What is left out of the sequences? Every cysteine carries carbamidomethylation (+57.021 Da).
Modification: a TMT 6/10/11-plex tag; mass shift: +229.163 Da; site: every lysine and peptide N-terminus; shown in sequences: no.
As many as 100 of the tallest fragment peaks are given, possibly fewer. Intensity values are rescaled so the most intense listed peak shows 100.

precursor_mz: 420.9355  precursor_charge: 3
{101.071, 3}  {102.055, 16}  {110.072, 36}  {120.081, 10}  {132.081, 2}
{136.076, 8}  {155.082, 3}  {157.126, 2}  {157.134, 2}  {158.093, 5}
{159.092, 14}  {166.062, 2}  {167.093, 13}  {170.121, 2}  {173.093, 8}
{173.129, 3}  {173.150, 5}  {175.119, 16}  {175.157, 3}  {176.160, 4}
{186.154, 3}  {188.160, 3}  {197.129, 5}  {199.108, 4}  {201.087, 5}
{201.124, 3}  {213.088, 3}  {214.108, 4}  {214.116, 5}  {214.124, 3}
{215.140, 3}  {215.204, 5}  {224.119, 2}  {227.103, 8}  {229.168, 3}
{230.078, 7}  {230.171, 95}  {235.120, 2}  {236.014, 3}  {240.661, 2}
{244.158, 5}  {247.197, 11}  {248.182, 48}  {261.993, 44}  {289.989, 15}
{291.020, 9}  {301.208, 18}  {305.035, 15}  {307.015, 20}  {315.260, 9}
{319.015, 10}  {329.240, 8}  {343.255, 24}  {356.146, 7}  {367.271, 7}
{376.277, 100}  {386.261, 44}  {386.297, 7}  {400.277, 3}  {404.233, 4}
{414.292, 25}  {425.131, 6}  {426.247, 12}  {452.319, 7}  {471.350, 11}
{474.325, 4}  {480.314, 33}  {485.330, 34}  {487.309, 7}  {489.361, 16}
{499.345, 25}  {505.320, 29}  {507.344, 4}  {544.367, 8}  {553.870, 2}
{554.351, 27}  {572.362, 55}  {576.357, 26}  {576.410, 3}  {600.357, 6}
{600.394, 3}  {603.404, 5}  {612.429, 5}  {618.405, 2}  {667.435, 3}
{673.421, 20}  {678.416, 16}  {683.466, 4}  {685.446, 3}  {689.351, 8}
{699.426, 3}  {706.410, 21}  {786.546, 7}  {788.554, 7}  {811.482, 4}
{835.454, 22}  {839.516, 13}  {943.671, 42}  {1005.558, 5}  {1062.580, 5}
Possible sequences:
1. AIASIAEK (99%)
Mods: only the fixed ones; Chemical formula: C51[13C]8H103N11[15N]2O16; Calculated mass: 1259.7855 Da; Precursor error: -0.6 ppm; Backbone bonds with an ion: 7 of 7; Neutral mass: 1259.785 Da; Order not shown by the fragments: none
Ion assignments: 102.055: imm E; 230.171: cleaved tag; 244.158: y2-H2O++; 301.208: b1+; 376.277: y1+; 386.297: a2+; 414.292: b2+; 485.330: b3+; 487.309: y2-H2O+; 505.320: y2+; 544.367: a4+; 554.351: b4-H2O+; 572.362: b4+; 576.357: y3+; 667.435: b5-H2O+; 685.446: b5+

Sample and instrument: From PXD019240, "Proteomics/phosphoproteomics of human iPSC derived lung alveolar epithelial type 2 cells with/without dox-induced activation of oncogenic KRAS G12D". The sample was prepared from Homo sapiens. Sample conditions: strain: iPSC line with NKX2-1 GFP and SFTPC tdTomato reporters; material: iPSC-derived alveolar epithelial type 2 cells; genotype: doxycycline-inducible KRAS G12D in AAVS1; extract: whole proteome; tmt mix: doxycycline vs vehicle. Peptides were produced with trypsin as the protease. For these measurements the instrument was Q Exactive HF-X. Where isotope peaks gave a fragment's charge, it was converted to its singly charged m/z.